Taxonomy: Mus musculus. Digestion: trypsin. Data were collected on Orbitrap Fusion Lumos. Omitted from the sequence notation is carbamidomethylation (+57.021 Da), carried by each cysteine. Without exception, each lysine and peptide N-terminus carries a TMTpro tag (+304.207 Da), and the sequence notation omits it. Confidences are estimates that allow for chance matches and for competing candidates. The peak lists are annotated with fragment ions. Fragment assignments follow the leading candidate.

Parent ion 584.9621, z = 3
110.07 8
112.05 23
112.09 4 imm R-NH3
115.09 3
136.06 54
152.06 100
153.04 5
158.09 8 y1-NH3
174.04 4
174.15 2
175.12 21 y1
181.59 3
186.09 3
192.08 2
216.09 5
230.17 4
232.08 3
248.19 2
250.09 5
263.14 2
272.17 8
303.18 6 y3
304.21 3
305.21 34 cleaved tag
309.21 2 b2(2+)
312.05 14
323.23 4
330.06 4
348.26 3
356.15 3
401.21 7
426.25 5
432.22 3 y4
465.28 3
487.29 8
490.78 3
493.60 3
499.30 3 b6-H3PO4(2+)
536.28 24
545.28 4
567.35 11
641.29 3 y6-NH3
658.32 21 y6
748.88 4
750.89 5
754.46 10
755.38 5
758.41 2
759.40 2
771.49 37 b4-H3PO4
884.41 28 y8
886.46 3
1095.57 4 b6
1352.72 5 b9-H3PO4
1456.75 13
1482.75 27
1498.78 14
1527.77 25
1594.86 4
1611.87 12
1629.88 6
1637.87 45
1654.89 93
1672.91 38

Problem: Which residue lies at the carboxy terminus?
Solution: R (arginine).

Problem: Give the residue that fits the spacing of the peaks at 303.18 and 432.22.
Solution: The spacing of 129.04 matches glutamate (E), whose residue mass is 129.04.

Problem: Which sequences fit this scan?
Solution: RRAT[+79.9663]PEPEEAGR 0.99

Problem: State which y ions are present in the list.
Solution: y1, y3, y4, y6 and y8.

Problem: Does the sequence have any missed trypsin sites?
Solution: 2 altogether: after R1 and R2.

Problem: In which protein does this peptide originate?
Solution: Zinc finger and BTB domain containing 47 (Zbtb47, E9PZ11), residues 403 to 414.